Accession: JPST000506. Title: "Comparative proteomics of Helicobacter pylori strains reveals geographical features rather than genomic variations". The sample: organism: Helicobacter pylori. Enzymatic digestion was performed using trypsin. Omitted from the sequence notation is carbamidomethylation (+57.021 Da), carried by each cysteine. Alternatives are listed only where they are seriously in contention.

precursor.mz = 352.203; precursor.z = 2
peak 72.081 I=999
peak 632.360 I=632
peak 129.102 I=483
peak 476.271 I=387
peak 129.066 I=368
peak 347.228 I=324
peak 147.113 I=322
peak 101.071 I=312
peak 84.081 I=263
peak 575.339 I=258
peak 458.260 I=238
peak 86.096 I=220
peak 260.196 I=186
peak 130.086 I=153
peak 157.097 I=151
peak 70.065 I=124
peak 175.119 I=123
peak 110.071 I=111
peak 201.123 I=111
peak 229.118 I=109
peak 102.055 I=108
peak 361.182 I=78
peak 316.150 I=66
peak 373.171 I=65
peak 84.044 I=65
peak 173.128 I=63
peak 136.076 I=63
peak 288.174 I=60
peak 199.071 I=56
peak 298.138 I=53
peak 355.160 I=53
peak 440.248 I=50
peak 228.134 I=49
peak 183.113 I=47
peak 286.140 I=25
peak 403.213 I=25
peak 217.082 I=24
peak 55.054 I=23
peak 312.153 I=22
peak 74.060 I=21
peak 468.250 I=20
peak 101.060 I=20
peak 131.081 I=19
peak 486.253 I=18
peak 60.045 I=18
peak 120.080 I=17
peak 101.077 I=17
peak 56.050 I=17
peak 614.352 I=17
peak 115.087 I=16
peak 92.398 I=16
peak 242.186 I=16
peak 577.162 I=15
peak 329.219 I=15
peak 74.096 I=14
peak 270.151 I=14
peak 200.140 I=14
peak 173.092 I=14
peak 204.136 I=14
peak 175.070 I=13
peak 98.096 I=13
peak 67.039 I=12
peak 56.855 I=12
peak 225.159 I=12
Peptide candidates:
  AGVESLK 0.99
PTMs: none
Calculated monoisotopic mass: 702.3912 Da
Matched intensity: 86%
Bonds covered: 6 of 6
From protein: Carbamoyl phosphate synthase large chain (carB, A0A7K1P1C1)
Observed mass: 702.391 Da
Peaks accounted for:
immonium S 60.045
immonium V 72.081
immonium E-H2O 84.044
immonium K-NH3 84.081
immonium L/I 86.096
a2 101.071
immonium E 102.055
b2 129.066
y1-H2O 129.102
y1-NH3 130.086
y1 147.113
internal GV 157.097
internal SL-CO 173.128
internal SL-H2O 183.113
internal ES-H2O 199.071
a3 200.140
internal SL 201.123
internal ES 217.082
b3 228.134
internal VE 229.118
y2-H2O 242.186
y2 260.196
internal GVE 286.140
y5++ 288.174
internal VES-H2O 298.138
internal VES 316.150
y3-H2O 329.219
y3 347.228
internal GVES 373.171
y4-H2O 458.260
y4 476.271
y5 575.339
y6-H2O 614.352
y6 632.360